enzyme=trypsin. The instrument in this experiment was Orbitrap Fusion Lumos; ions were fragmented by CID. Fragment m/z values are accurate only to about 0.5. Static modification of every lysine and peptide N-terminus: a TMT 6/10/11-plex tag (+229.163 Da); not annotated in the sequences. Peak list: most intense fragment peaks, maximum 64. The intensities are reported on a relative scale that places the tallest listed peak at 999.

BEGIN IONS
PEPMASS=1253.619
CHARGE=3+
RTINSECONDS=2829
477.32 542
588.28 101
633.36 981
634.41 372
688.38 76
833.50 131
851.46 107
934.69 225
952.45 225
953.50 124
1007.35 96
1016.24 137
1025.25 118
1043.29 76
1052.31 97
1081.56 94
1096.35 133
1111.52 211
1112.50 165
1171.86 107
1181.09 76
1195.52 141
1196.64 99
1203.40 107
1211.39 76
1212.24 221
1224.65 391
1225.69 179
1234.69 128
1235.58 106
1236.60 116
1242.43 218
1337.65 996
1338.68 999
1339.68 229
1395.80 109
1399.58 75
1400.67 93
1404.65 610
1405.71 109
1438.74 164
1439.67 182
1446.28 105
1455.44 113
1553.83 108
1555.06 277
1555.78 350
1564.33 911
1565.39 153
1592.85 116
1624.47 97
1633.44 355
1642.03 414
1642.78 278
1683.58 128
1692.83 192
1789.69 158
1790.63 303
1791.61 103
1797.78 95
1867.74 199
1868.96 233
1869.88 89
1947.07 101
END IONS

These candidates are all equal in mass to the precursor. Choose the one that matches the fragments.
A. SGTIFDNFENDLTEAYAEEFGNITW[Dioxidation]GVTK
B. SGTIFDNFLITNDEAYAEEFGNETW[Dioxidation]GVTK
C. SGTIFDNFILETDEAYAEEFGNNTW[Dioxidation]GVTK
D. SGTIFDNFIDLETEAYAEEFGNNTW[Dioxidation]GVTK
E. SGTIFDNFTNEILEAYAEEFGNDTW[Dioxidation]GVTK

B; SGTIFDNFLITNDEAYAEEFGNETW[Dioxidation]GVTK. Looking at matched b and y ions, we get 14 for A, 17 for B, 14 for C, 12 for D and 11 for E.

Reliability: 90%
What each peak is: 477.32 y2; 588.28 b4; 633.36 y4; 634.41 y4 iso1; 833.50 y5-H2O; 851.46 y5; 934.69 b15²⁺; 952.45 y6; 953.50 y6 iso1; 1016.24 b16²⁺; 1081.56 y7; 1111.52 b8; 1112.50 b8 iso1; 1195.52 y8; 1211.39 y19²⁺; 1224.65 b9; 1225.69 b9 iso1; 1337.65 b10; 1338.68 b10 iso1; 1399.58 y10; 1404.65 b23²⁺; 1438.74 b11; 1439.67 b11 iso1; 1455.44 y23²⁺; 1642.03 b27²⁺; 1642.78 y26²⁺; 1867.74 b15